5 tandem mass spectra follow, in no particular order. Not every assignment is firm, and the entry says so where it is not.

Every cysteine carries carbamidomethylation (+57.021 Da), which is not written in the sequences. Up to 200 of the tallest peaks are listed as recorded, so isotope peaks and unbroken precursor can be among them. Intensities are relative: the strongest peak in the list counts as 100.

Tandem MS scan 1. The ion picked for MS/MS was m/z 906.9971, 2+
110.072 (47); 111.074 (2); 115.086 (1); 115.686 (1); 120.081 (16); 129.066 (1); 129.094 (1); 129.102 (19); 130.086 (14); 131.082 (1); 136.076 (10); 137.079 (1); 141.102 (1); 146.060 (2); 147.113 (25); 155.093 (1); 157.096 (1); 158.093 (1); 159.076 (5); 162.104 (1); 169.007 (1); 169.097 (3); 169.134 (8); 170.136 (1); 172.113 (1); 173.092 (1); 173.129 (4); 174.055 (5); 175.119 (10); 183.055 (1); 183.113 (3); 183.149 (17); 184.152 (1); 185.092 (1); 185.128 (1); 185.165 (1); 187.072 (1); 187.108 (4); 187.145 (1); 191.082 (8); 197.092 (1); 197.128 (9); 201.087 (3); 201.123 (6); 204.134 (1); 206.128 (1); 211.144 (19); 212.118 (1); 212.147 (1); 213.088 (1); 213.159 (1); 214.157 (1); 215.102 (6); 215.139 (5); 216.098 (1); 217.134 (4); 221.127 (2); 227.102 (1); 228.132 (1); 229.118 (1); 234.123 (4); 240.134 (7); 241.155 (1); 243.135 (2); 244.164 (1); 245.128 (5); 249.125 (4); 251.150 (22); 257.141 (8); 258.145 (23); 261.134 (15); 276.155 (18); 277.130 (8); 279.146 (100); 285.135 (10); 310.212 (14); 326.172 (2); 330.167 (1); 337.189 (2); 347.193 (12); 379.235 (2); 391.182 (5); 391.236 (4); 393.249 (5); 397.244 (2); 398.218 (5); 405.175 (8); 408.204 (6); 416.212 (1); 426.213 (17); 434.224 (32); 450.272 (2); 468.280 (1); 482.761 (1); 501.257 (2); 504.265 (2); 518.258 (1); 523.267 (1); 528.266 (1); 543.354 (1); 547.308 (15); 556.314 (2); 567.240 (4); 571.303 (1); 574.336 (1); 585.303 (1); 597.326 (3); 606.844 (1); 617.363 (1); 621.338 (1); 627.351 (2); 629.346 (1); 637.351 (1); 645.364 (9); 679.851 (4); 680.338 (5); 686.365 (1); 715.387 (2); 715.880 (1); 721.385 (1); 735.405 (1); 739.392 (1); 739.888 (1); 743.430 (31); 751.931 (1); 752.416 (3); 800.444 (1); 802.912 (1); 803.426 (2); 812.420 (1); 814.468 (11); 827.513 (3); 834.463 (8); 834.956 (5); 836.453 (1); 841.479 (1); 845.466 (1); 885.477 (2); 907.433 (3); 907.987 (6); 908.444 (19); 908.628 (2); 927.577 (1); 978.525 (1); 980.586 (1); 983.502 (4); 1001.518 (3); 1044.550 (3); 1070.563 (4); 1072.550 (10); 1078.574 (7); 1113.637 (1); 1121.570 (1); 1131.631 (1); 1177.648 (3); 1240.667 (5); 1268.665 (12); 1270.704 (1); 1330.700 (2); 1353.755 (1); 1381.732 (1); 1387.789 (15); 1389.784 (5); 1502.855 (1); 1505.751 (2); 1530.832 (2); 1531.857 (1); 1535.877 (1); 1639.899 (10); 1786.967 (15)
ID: [Formyl]-IHFPLVTYAPVISAEK
Reliability: fairly high, 85%
Alternatives: none
Identified fragments:
110.072,Imm-H
111.074,Imm-H 13C
120.081,Imm-F
129.102,y1-H2O
130.086,y1-NH3
131.082,internal-SA-CO
136.076,Imm-Y
137.079,Imm-Y 13C
141.102,internal-AP-CO
147.113,y1
159.076,internal-SA
169.097,internal-AP
169.134,internal-PV-CO
170.136,internal-PV-CO 13C
173.092,internal-AE-CO
173.129,internal-VT-CO
183.113,internal-VT-H2O
183.149,internal-PL-CO
184.152,internal-PL-CO 13C
185.165,internal-LV-CO
197.128,internal-PV
201.087,internal-AE
201.123,internal-VT
211.144,internal-PL
212.147,internal-PL 13C
213.159,internal-LV
217.134,internal-FP-CO
245.128,internal-FP
251.150,a2
257.141,internal-HF-CO
258.145,y2-H2O
261.134,b2-H2O
276.155,y2
279.146,b2
285.135,internal-HF
310.212,internal-PLV
330.167,y3-NH3
347.193,y3
397.244,internal-PVIS
398.218,a3
408.204,b3-H2O
416.212,y4-H2O
426.213,b3
434.224,y4
468.280,internal-PVISA
523.267,b4
547.308,y5
597.326,internal-PVISAE
629.346,y6-NH3
637.351,y12-NH3++
645.364,internal-PLVTYA
743.430,y7
814.468,y8
1070.563,b9
1078.574,y10
1177.648,y11
1387.789,y13

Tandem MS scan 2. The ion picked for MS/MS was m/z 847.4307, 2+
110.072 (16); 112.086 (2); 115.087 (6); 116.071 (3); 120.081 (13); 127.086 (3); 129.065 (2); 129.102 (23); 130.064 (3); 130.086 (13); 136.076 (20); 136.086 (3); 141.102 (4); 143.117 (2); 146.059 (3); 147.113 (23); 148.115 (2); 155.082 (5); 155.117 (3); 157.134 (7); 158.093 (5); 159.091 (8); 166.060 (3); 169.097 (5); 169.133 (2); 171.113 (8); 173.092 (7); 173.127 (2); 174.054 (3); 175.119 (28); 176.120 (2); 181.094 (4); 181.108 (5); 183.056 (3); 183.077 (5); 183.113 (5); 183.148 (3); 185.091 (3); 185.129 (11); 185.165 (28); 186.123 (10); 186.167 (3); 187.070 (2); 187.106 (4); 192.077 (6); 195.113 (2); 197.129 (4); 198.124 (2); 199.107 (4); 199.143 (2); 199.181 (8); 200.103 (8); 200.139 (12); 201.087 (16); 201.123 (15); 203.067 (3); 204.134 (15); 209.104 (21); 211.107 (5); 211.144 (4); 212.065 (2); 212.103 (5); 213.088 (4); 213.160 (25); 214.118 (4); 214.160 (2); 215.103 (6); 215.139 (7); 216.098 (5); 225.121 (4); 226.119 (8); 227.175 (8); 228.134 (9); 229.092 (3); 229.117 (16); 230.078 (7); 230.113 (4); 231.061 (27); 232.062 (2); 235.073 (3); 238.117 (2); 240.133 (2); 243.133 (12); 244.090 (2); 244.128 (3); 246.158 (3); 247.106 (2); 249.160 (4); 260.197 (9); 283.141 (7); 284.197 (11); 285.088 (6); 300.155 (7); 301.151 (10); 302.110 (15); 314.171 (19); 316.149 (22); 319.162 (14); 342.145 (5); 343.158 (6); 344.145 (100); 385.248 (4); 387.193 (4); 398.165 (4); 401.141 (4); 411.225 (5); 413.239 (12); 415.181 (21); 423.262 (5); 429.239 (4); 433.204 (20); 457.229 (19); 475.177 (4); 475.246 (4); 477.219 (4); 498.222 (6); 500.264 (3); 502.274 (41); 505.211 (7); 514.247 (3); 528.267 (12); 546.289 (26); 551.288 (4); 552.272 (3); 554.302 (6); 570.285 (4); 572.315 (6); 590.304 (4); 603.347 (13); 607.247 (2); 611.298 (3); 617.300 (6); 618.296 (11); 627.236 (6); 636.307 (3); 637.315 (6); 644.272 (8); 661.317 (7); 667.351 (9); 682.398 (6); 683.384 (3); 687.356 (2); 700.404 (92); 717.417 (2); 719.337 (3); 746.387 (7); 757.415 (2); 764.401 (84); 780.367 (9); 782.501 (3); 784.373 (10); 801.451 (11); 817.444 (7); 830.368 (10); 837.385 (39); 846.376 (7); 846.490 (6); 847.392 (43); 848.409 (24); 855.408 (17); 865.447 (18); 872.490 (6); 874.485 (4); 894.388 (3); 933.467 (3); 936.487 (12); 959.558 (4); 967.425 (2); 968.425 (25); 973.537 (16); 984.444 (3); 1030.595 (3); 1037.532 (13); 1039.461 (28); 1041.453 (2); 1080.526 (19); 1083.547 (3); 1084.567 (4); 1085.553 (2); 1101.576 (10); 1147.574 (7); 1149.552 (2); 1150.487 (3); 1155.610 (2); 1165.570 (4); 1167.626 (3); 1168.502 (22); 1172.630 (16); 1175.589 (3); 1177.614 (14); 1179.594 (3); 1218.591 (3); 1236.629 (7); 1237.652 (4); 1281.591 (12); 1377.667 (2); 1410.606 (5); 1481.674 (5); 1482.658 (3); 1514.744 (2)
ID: DDLIAQTATPPM[Oxidation]YLK picked at isotope +1
Reliability: medium, 75%
Alternatives: DDLIAQTATPP[Oxidation]MYLK picked at isotope +1 (very low, 25%)
Identified fragments (first sequence):
129.102,y1-H2O
130.086,y1-NH3
136.076,Imm-Y
147.113,y1
148.115,y1 13C
203.067,a2
231.061,b2
232.062,b2 13C
260.197,y2
283.141,internal-AQT-H2O
301.151,internal-AQT
316.149,a3
344.145,b3
413.239,internal-DLIA
423.262,y3
457.229,b4
505.211,internal-PPM[Oxidation]Y
528.267,b5
603.347,y5-CH4SO
618.296,internal-PPM[Oxidation]YL
667.351,y5
700.404,y6-CH4SO
764.401,y6
801.451,y7-CH4SO
865.447,y7
872.490,y8-CH4SO
936.487,y8
973.537,y9-CH4SO
1037.532,y9
1147.574,y10-H2O
1172.630,y11-CH4SO
1236.629,y11

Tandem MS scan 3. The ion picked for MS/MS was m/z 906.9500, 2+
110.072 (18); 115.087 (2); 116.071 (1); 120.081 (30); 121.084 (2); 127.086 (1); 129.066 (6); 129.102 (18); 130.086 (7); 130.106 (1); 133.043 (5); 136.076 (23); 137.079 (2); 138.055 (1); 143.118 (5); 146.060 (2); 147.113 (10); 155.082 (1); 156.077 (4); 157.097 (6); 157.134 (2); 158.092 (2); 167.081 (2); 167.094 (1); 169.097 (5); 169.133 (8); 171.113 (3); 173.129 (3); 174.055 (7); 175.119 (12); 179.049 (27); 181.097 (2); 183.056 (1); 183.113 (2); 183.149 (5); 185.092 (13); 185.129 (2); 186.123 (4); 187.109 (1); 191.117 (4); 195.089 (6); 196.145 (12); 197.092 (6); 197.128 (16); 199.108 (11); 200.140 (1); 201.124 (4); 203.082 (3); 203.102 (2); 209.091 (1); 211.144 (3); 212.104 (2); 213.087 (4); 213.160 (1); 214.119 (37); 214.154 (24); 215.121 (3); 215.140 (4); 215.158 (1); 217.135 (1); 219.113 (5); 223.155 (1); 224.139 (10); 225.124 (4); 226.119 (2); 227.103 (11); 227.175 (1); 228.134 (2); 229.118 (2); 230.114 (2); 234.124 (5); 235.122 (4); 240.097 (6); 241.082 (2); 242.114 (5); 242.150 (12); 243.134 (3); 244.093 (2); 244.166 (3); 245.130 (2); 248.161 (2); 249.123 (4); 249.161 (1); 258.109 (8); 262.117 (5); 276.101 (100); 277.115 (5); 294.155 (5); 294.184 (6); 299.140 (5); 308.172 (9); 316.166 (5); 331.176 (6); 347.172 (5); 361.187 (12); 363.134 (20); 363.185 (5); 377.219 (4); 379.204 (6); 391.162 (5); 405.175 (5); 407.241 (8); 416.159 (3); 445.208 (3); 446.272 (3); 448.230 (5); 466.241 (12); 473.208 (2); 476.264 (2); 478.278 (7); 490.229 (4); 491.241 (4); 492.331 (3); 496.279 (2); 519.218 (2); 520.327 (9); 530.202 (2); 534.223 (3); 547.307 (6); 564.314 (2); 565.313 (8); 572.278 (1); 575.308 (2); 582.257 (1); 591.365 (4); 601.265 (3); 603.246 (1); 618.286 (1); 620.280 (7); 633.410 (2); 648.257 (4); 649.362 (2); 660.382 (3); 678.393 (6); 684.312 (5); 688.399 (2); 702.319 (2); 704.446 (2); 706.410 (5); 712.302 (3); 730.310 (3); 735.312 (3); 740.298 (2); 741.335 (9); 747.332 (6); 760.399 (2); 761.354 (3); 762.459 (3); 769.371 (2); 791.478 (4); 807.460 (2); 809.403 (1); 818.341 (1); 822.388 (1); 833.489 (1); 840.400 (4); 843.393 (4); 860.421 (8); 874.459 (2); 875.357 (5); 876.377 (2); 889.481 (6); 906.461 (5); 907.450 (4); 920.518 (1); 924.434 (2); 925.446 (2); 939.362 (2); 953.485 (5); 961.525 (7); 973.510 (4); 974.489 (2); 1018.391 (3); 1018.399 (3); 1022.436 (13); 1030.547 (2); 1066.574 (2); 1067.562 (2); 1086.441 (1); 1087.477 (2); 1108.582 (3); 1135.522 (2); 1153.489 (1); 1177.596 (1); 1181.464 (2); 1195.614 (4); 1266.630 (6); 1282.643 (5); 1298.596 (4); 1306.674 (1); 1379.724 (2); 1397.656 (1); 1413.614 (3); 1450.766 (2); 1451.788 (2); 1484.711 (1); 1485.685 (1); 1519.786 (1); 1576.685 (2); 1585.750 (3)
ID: VNFEQEIIVGHLASPC
Reliability: high, 99%
Alternatives: none
Identified fragments:
110.072,Imm-H
120.081,Imm-F
121.084,Imm-F 13C
133.043,Imm-C(cam)
179.049,y1
186.123,a2
197.092,b2-NH3
214.119,b2
215.121,b2 13C
276.101,y2
294.155,internal-VGH
308.172,internal-GHL
361.187,b3
363.134,y3
391.162,internal-NFE
405.175,internal-FEQ
407.241,internal-IVGH
416.159,y4-H2O
473.208,b4-NH3
490.229,b4
519.218,internal-NFEQ
534.223,internal-FEQE
601.265,b5-NH3
618.286,b5
684.312,y6
730.310,b6-NH3
741.335,y7
747.332,b6
760.399,b14-H2O++
822.388,y8-H2O
840.400,y8
843.393,b7-NH3
860.421,b7
953.485,y9
973.510,b8
1066.574,y10
1177.596,y11-H2O
1195.614,y11
1379.724,b12
1450.766,b13
1519.786,b14-H2O

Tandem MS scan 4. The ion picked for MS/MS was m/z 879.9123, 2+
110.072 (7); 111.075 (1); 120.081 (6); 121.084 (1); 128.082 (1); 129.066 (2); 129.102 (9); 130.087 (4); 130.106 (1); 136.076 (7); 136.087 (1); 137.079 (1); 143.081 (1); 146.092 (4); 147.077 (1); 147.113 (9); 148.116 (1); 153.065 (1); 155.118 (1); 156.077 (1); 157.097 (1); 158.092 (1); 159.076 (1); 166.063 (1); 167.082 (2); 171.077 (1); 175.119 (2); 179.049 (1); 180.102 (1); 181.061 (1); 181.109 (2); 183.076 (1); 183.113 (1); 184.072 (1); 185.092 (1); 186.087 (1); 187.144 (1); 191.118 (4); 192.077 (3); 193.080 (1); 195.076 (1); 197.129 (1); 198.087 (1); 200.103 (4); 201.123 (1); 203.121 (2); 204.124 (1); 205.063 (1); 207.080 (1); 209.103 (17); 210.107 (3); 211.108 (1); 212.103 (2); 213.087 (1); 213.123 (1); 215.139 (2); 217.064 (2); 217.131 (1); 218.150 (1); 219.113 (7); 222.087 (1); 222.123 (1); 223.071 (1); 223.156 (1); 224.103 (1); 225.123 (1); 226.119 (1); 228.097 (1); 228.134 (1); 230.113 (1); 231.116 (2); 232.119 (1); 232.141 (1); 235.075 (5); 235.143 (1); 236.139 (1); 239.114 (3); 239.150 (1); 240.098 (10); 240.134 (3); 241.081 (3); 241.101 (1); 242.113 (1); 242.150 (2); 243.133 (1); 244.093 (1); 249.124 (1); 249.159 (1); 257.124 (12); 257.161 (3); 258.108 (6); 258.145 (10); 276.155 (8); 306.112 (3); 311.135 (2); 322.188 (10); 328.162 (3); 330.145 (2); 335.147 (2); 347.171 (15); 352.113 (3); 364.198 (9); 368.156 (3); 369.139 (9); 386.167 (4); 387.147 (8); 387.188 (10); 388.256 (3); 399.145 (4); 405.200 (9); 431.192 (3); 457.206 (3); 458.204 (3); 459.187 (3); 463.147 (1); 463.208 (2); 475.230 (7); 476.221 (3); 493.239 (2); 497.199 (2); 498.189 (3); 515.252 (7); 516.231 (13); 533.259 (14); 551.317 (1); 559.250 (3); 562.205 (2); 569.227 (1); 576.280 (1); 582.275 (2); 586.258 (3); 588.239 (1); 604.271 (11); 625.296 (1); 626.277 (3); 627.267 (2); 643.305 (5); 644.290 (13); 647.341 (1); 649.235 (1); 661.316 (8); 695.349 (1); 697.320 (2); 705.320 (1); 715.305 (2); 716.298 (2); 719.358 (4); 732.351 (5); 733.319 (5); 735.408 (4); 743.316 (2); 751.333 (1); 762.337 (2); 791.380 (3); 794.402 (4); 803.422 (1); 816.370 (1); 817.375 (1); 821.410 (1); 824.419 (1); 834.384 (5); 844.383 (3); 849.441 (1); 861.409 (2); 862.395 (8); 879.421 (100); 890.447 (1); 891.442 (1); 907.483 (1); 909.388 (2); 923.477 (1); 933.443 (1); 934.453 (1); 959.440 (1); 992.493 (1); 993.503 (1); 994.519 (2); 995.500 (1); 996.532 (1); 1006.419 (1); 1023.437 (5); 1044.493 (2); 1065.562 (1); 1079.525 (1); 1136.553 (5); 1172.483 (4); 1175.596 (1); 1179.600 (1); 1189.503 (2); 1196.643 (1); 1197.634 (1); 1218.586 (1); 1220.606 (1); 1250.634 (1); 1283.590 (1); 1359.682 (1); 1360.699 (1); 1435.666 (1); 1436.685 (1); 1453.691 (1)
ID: M[Oxidation]NHYSLFN[Deamidated]PSYIQK
Reliability: medium, 65%
Alternatives: M[Oxidation]NHYSLFNPSYIQ[Deamidated]K (very low, 15%); M[Oxidation]NHYSLFNPSYIQK picked at isotope +1 (very low, 5%)
Identified fragments (first sequence):
110.072,Imm-H
111.075,Imm-H 13C
120.081,Imm-F
121.084,Imm-F 13C
129.102,y1-H2O
130.087,y1-NH3
130.106,y1-H2O 13C
136.076,Imm-Y
137.079,Imm-Y 13C
147.113,y1
148.116,y1 13C
198.087,b2-CH4SO
257.161,y2-H2O
258.145,y2-NH3
335.147,b3-CH4SO
388.256,y3
399.145,b3
551.317,y4
562.205,b4
649.235,b5
735.408,y6
762.337,b6
909.388,b7
1006.419,b8-H2O
1179.600,y10-H2O

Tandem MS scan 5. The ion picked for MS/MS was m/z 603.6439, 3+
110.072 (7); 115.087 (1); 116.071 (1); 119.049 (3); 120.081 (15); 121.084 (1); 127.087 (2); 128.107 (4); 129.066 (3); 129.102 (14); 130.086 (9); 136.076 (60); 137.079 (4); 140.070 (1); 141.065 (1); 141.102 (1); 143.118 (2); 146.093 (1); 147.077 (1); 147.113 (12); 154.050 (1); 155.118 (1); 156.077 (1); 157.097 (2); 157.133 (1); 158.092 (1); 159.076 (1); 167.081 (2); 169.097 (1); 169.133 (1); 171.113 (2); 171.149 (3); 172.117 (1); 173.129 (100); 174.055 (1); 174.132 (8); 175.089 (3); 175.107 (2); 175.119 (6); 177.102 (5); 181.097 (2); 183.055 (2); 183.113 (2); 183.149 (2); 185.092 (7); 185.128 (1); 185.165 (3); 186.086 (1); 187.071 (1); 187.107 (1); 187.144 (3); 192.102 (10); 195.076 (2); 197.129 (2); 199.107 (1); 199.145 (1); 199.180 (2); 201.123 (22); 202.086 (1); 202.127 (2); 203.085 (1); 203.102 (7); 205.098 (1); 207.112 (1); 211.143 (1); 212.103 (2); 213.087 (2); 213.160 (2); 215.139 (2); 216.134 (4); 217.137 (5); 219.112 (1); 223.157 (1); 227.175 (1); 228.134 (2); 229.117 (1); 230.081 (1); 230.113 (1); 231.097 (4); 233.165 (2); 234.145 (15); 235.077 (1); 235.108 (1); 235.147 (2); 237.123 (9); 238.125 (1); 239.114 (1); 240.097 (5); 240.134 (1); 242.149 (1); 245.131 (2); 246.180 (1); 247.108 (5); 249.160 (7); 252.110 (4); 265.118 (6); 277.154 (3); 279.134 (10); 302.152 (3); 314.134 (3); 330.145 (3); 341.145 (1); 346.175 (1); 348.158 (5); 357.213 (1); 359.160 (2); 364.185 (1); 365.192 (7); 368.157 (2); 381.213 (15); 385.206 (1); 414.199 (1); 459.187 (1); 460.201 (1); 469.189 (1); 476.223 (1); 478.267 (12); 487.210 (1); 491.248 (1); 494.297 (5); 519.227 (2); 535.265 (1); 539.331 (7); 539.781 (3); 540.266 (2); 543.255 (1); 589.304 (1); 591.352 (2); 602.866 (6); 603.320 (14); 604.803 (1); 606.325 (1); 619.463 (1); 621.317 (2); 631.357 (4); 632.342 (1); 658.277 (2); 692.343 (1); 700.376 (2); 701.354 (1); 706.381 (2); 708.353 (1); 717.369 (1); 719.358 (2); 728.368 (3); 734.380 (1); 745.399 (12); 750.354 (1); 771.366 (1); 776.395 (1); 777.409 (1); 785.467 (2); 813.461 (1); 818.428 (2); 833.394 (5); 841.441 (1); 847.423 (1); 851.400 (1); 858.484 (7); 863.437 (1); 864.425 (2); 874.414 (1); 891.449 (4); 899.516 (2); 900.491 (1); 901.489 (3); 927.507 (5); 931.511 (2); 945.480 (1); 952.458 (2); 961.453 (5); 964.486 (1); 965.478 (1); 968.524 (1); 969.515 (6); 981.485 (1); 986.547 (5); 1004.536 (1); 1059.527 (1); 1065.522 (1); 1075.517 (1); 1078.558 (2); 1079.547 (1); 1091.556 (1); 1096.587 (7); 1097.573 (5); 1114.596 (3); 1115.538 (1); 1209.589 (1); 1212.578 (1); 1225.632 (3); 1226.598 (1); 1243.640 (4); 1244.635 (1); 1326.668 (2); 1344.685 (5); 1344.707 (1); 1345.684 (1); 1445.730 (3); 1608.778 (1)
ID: SLYTTEQQINHIFSK
Reliability: high, 99%
Alternatives: none
Identified fragments:
110.072,Imm-H
120.081,Imm-F
121.084,Imm-F 13C
129.102,y1-H2O
130.086,y1-NH3
136.076,Imm-Y
137.079,Imm-Y 13C
147.113,y1
173.129,a2
174.132,a2 13C
175.107,internal-TT-CO
183.113,b2-H2O
185.092,internal-TT-H2O
201.123,b2
202.127,b2 13C
203.102,internal-TT
207.112,internal-FS-CO
213.087,internal-TE-H2O
216.134,y2-H2O
228.134,internal-IN
231.097,internal-TE
234.145,y2
235.108,internal-FS
235.147,y2 13C
237.123,internal-YT-CO
238.125,internal-YT-CO 13C
242.149,internal-QI
247.108,internal-YT-H2O
249.160,internal-LY-CO
252.110,internal-NH
265.118,internal-YT
277.154,internal-LY
346.175,b3-H2O
364.185,b3
365.192,internal-INH
381.213,y3
460.201,internal-TTEQ
494.297,y4
631.357,y5
728.368,y6-NH3
745.399,y6
858.484,y7
968.524,y8-H2O
969.515,y8-NH3
986.547,y8
1096.587,y9-H2O
1097.573,y9-NH3
1114.596,y9
1225.632,y10-H2O
1243.640,y10
1244.635,y10 13C
1344.685,y11
1345.684,y11 13C
1445.730,y12

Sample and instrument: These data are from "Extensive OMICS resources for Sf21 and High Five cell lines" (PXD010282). Species listed for the study: Spodoptera frugiperda and Trichoplusia ni. Digestion protease: trypsin. Fragments with a clear isotope pattern were recalculated as singly charged ions.